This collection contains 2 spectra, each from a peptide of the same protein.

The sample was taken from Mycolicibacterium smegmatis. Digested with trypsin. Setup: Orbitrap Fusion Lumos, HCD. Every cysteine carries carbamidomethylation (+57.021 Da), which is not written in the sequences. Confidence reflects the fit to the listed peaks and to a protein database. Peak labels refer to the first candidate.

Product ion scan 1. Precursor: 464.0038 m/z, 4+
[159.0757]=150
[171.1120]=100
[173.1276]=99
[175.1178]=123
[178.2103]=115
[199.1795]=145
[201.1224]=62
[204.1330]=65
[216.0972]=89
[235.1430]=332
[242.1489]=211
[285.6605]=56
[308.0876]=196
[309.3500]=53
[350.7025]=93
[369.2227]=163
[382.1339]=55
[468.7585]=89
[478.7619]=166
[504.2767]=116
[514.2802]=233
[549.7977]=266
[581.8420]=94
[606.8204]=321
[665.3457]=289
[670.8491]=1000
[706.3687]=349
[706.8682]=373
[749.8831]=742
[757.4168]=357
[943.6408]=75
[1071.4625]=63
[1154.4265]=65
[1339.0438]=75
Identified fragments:
y1 +R: 175.1178
y3 +PP: 369.2227
y7++: 478.7619
y8++ +A: 514.2802
y9++ +A: 549.7977
y10++ +N: 606.8204
y12++ +GA: 670.8491
y13++ +A: 706.3687
y14++ +S: 749.8831
b3 +AGL: 242.1489
internal-SA: 159.0757
internal-GL: 171.1120
internal-IS-CO: 173.1276
internal-IS: 201.1224
internal-SAG: 216.0972
y13++ 13C: 706.8682
Match: AGLISAGANAAFFRHPPR, very high, 99%

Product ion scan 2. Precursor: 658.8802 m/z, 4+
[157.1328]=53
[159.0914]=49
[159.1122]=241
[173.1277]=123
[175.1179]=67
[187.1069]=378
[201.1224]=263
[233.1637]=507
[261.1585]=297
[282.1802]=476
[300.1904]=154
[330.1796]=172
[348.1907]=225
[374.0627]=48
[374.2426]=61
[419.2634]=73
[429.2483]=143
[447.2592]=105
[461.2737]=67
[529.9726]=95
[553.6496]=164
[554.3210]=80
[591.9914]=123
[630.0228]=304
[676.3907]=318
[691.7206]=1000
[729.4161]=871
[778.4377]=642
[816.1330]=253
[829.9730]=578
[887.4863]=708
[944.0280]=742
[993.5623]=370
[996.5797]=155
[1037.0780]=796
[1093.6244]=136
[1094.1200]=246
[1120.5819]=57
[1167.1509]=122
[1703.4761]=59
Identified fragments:
y1 +R: 175.1179
y7: 729.4161
y10 +PIG: 996.5797
y13++ +QRA: 676.3907
y15+++ +HV: 529.9726
y16++ +A: 829.9730
y16+++: 553.6496
y17++ +D: 887.4863
y17+++: 591.9914
y18++ +L: 944.0280
y19++ +V: 993.5623
y20++ +S: 1037.0780
y20+++: 691.7206
y21++ +L: 1093.6244
y22++ +F: 1167.1509
y22+++: 778.4377
y23+++ +I: 816.1330
b2 +VS: 187.1069
b3 +I: 300.1904
b4 +F: 447.2592
b3-H2O: 282.1802
b4-H2O: 429.2483
a2: 159.1122
a4: 419.2634
internal-SI-CO: 173.1277
internal-SI: 201.1224
internal-IF-CO: 233.1637
internal-IF: 261.1585
internal-SIF-H2O: 330.1796
internal-SIF: 348.1907
internal-IFL: 374.2426
internal-SIFL: 461.2737
y21++ 13C: 1094.1200
Match: VSIFLSVLDAHVQRAPIGGEVVAVR, very high, 99%

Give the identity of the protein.
Phosphatidylserine decarboxylase proenzyme (psd, A0QQS6).

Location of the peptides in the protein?
AGLISAGANAAFFRHPPR (52-69), VSIFLSVLDAHVQRAPIGGEVVAVR (108-132).

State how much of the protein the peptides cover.
19% coverage, from 43 of 232 residues.